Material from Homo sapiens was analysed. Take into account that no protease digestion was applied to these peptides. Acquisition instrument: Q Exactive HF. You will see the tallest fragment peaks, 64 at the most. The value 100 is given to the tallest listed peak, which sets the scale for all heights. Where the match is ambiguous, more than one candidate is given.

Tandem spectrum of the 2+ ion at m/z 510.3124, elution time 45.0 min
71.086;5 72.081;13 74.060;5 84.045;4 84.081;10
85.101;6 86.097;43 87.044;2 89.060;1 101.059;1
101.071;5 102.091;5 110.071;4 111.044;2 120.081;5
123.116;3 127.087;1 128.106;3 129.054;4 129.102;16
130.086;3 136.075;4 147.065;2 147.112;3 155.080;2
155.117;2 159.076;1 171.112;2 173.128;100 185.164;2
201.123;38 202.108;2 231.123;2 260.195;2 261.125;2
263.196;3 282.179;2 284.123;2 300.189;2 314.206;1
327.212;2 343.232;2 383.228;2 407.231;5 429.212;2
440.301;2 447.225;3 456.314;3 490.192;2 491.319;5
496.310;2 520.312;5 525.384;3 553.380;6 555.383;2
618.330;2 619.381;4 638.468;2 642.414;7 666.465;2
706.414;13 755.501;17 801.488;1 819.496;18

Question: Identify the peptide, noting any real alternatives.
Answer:
1. TVLSVLM(ox)LK	99%

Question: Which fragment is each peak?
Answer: immonium V 72.081 | a1 74.060 | immonium K-NH3 84.081 | immonium L/I 86.097 | y1-H2O 129.102 | y1-NH3 130.086 | y1 147.112 | a2 173.128 | b2 201.123 | y2 260.195 | int LM(ox) 261.125 | int VLS-H2O 282.179 | int VLS 300.189 | b3 314.206 | y3-CH4SO 343.232 | b4-H2O 383.228 | y3 407.231 | int SVLM(ox) 447.225 | y4-CH4SO 456.314 | y4 520.312 | y5-CH4SO 555.383 | y5 619.381 | y6-CH4SO 642.414 | y6 706.414 | y7-CH4SO 755.501 | y7-H2O 801.488 | y7 819.496